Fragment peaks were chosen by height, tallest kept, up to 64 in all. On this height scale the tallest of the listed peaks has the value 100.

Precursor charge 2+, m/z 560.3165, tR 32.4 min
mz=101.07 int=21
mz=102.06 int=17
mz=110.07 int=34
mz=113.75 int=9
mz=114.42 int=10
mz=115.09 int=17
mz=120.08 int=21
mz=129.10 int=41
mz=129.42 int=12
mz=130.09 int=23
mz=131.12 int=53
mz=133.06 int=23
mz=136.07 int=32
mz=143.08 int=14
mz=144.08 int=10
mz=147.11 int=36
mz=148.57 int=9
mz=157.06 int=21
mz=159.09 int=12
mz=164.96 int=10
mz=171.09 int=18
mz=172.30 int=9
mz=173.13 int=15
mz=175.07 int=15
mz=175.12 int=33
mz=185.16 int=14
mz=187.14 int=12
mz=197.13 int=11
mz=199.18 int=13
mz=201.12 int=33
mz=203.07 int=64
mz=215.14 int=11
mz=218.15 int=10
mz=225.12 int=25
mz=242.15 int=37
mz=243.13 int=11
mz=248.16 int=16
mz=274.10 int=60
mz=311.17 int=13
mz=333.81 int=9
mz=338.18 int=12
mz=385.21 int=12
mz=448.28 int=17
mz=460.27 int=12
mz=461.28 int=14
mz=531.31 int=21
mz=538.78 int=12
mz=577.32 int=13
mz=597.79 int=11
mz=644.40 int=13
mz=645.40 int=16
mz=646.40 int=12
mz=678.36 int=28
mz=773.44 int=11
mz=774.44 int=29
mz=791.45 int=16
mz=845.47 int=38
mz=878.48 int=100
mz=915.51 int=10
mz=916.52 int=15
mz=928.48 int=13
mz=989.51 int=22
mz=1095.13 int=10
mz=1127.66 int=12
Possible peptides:
  LQSLTESLTK: 0.99
PTMs: none
Chemical formula: C48H86N12O18
Calculated mass: 1118.6183 Da
Matched intensity: 33%
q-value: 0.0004
Stretches of unproven order: L1-Q2, S7-L8
Interpreted peaks: 101.07 imm(Q), 102.06 imm(E), 129.10 y1-H2O, 130.09 y1-NH3, 147.11 y1, 225.12 b2-NH3, 242.15 b2, 248.16 y2, 311.17 b3-H2O, 448.28 y4, 577.32 y5, 678.36 y6, 773.44 y7-H2O, 791.45 y7, 878.48 y8, 989.51 y9-NH3
Probably co-isolated: SDAAEIAALEK [z=2] - 203.07 b2, 274.10 b3, 460.27 y4, 531.31 y5, 644.40 y6, 915.51 y9

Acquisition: Peptides were generated by digestion with trypsin. Spectra were acquired on Q Exactive HF-X.